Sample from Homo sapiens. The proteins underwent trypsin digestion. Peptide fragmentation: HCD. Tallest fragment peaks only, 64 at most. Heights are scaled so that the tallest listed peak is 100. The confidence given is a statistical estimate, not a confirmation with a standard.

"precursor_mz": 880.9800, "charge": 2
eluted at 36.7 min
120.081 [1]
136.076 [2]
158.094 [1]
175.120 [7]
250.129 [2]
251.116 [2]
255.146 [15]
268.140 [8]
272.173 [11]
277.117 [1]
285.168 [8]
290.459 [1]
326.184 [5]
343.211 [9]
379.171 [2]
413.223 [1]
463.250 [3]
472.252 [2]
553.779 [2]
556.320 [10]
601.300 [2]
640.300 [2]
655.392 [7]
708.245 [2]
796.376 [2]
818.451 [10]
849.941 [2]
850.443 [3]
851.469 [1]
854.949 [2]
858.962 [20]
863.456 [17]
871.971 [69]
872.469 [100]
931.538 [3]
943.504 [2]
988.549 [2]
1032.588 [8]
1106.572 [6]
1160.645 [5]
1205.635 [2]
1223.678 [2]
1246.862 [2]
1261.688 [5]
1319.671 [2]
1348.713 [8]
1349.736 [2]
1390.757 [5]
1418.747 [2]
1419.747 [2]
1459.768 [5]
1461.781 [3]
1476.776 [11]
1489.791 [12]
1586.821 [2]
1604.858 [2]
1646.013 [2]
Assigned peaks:
imm(Y) 136.076
y1-NH3 158.094
y1 175.120
y2-NH3 255.146
b2-NH3 268.140
y2 272.173
b2 285.168
y3-NH3 326.184
y3 343.211
b3 413.223
b8-H2O++ 463.250
b8++ 472.252
b9++ 553.779
y5 556.320
b5 601.300
y6 655.392
y7 818.451
precursor-H2O++ 871.971
precursor-NH3++ 872.469
y8 931.538
b8 943.504
y9 1032.588
b9 1106.572
y10 1160.645
b10 1205.635
y11 1261.688
b11 1319.671
y12 1348.713
b12 1418.747
b12 isotope 1419.747
y13-NH3 1459.768
a13 1461.781
y13 1476.776
b13 1489.791
b14 1586.821
Leading candidate: QRQSTQTLYVNVAPR, near certain, 99%
Chemical formula: C75H125N25O24 | Theoretical neutral mass: 1759.9329 Da | Mass error: +7.1 ppm | Cleavages seen: 13 of 14 | Organism: Homo sapiens | Residues whose order the peaks leave open: Q1-R2